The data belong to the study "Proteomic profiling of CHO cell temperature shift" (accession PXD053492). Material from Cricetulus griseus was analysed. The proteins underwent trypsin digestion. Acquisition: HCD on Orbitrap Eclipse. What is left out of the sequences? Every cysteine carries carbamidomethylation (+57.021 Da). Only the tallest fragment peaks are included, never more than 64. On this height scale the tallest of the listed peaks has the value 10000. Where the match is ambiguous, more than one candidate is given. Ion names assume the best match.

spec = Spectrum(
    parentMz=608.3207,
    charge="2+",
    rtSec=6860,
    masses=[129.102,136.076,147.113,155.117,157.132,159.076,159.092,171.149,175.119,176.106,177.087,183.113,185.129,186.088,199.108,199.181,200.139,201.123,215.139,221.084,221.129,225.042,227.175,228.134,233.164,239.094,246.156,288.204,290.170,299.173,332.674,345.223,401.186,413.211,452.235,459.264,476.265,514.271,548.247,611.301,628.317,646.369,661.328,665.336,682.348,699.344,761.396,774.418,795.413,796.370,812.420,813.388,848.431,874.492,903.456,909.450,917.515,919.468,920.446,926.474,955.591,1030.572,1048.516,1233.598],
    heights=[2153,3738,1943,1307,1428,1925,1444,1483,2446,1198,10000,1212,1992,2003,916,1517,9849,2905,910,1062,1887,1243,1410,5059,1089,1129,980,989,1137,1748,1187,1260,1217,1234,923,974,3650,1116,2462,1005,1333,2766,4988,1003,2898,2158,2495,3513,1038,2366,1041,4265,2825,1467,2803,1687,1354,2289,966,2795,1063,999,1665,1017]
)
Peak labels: 159.076 = y2-H2O, 177.087 = y2, 200.139 = a2, 228.134 = b2, 290.170 = y3, 299.173 = b3, 401.186 = int(PTAM), 413.211 = b4, 514.271 = int(PTAML), 682.348 = b7, 796.370 = b8-NH3, 813.388 = b8, 909.450 = b9-NH3, 926.474 = b9
Suggested sequence: NIANPTAMLLSA (confidence 0.99)
PTMs: none; Share of listed intensity explained: 35%; Observed mass: 1214.627 Da; Cleavage: one end was not made by the enzyme